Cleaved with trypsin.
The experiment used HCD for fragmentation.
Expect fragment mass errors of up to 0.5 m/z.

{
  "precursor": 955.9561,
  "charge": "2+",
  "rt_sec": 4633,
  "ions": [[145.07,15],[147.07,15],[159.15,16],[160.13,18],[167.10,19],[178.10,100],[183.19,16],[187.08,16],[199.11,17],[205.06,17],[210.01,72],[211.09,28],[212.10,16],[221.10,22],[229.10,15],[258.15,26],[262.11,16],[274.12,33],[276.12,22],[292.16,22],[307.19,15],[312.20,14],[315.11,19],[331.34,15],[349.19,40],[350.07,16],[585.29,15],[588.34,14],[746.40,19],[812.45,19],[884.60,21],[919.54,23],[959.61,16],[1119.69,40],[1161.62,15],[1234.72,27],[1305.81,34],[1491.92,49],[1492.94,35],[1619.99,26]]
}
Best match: [Carbamyl]-TFGAGEADC[Carbamidomethyl]GLRPLFEK
Match confidence: 85%
Modified residues: carbamylation on the N-terminus and carbamidomethylation on C9 | Formula: C83H127N23O27S | Monoisotopic mass: 1909.8992 Da | Precursor error: -0.8 ppm | Explained intensity: 45% | Bond coverage: 10 of 16 | Measured neutral mass: 1909.898 Da | Stretches of unproven order: G5-E6, G10-F15
Matched peaks: 147.07 y1, 276.12 y2, 959.61 y8, 1119.69 y9, 1234.72 y10, 1305.81 y11, 1491.92 y13, 746.40 y13^2, 1619.99 y15, 145.07 b1, 292.16 b2, 349.19 b3, 258.15 y2-18, 274.12 b2-18, 331.34 b3-18, 588.34 b6-18, 1492.94 y13 M+1